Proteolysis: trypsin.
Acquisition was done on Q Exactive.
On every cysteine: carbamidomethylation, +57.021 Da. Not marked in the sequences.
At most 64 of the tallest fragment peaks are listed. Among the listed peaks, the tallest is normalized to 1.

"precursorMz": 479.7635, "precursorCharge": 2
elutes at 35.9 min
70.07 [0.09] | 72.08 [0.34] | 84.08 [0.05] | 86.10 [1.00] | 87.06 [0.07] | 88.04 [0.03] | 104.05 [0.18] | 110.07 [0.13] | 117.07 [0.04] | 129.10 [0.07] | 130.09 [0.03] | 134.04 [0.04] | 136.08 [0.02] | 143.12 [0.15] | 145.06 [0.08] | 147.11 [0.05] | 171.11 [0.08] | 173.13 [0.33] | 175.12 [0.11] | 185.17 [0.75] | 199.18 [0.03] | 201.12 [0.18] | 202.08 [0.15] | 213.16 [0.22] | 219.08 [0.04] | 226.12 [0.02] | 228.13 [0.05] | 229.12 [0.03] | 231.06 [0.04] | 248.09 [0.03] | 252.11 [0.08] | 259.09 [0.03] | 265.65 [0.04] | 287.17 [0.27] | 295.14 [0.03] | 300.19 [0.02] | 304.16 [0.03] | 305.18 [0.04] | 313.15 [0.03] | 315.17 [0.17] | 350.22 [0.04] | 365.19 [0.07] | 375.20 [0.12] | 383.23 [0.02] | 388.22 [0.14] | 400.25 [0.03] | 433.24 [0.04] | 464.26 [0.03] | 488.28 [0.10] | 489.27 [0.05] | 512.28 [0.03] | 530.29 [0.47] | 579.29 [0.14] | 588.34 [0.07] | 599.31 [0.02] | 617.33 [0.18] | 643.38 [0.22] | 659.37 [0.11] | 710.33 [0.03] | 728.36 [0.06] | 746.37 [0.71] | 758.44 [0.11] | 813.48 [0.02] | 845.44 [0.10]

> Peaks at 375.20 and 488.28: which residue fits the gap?
The step is 113.08; leucine or isoleucine (L/I) has residue mass 113.08 and matches it.

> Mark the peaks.
175.12,y1 +R
304.16,y2 +E
375.20,y3 +A
488.28,y4 +I
617.33,y5 +E
746.37,y6 +E
845.44,y7 +V
213.16,b2 +LV
728.36,y6-H2O
185.17,a2
201.12,internal-VE-CO
229.12,internal-VE
259.09,internal-EE
72.08,immonium V
86.10,immonium L/I

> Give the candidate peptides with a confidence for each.
LVEEIAER
Match confidence: 99%
Likely also present: SGGILPGASAK [z=2] - b2 145.06, y1 147.11, b3 202.08, y3 305.18, b4 315.17, y5 433.24, y6 530.29, y7 643.38